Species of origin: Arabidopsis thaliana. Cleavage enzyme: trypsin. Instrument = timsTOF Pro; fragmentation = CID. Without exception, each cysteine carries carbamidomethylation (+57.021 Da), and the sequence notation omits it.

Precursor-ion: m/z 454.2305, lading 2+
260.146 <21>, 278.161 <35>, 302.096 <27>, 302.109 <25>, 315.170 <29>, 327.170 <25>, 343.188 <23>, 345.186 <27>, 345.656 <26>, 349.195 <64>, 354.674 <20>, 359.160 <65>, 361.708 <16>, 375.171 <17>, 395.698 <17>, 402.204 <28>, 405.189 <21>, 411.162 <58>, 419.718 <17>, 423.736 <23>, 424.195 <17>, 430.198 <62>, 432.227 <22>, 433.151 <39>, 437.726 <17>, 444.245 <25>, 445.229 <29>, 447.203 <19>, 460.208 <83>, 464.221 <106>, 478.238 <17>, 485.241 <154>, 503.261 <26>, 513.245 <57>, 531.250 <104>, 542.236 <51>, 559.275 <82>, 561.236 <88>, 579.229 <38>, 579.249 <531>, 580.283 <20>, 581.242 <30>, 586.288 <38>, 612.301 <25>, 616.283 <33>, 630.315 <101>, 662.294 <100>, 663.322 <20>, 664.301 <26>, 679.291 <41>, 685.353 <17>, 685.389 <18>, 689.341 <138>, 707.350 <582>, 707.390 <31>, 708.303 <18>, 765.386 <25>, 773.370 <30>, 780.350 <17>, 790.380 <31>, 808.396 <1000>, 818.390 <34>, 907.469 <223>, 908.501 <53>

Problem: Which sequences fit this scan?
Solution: VTKDDAMK
Certainty: 99%
Could also be: n/a

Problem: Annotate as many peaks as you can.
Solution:
* 260.146 = y2-H2O
* 278.161 = y2
* 345.656 = y6-NH3++
* 349.195 = y3
* 359.160 = internal-KDD
* 395.698 = y7-H2O++
* 430.198 = internal-KDDA
* 444.245 = b4
* 445.229 = p-H2O++
* 447.203 = y4-NH3
* 460.208 = internal-TKDD
* 464.221 = y4
* 559.275 = b5
* 561.236 = y5-H2O
* 579.249 = y5
* 612.301 = b6-H2O
* 630.315 = b6
* 689.341 = y6-H2O
* 707.350 = y6
* 790.380 = y7-H2O
* 808.396 = y7
* 907.469 = p

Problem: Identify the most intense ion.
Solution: Peak m/z 808.396 -> y7: the last 7 residues (TKDDAMK), charge 1+.

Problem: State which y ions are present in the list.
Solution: y2, y3, y4, y5, y6 and y7.